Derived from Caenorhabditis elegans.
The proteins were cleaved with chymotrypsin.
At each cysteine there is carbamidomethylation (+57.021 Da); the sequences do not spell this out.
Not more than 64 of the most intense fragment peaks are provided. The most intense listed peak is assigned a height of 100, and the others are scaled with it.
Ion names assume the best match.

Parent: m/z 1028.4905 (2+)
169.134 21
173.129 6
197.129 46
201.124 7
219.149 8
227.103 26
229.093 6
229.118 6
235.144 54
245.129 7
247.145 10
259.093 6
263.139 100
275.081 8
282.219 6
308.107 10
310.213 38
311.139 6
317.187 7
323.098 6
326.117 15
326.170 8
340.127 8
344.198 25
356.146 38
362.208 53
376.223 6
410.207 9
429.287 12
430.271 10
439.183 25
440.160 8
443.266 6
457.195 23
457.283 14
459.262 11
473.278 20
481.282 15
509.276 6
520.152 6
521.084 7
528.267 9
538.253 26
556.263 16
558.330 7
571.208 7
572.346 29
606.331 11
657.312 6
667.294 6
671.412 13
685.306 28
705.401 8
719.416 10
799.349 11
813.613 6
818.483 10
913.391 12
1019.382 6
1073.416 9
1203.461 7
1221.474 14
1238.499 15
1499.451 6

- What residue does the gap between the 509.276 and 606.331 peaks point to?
  Gap 97.055: proline (P), residue mass 97.053.

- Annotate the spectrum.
  326.117 (y2 +CF); 440.160 (y3 +N); 1238.499 (y10); 263.139 (b2 +YV); 362.208 (b3 +V); 509.276 (b4 +F); 606.331 (b5 +P); 705.401 (b6 +V); 818.483 (b7 +I); 308.107 (y2-H2O); 1221.474 (y10-NH3); 245.129 (b2-H2O); 344.198 (b3-H2O); 235.144 (a2); 481.282 (a4); 310.213 (int PVI); 356.146 (int PEE); 443.266 (int VVFP); 457.195 (int PEET); 457.283 (int FPVI); 556.263 (int PEETV); 685.306 (int PEETVE)

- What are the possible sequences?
  YVVFPVIPEETVENNCF
ID confidence: confident